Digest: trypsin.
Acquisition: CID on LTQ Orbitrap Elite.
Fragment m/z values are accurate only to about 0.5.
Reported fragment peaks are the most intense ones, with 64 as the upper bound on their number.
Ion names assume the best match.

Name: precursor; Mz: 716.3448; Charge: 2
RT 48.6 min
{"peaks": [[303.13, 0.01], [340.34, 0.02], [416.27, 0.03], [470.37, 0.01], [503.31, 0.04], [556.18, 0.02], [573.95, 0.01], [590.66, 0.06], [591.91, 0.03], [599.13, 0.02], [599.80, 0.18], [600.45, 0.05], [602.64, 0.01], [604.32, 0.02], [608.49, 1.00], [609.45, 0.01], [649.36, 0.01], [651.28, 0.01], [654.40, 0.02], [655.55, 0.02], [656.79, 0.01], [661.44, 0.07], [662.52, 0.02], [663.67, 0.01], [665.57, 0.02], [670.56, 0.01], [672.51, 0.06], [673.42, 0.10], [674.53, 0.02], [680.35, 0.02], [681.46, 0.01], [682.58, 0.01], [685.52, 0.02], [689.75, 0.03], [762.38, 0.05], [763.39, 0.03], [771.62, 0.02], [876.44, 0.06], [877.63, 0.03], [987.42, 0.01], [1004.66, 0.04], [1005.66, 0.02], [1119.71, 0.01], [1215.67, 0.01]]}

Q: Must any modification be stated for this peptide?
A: None to report.

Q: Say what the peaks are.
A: 303.13: y2 | 416.27: y3 | 503.31: y4 | 604.32: y5 | 661.44: y6 | 762.38: y7 | 876.44: y8 | 608.49: y11(2+) | 599.80: y11-H2O(2+) or y11-NH3(2+) | 662.52: y6 iso1 | 763.39: y7 iso1 | 877.63: y8 iso1

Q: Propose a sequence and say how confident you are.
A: {"TDPNQNTGTSLQR": 0.99}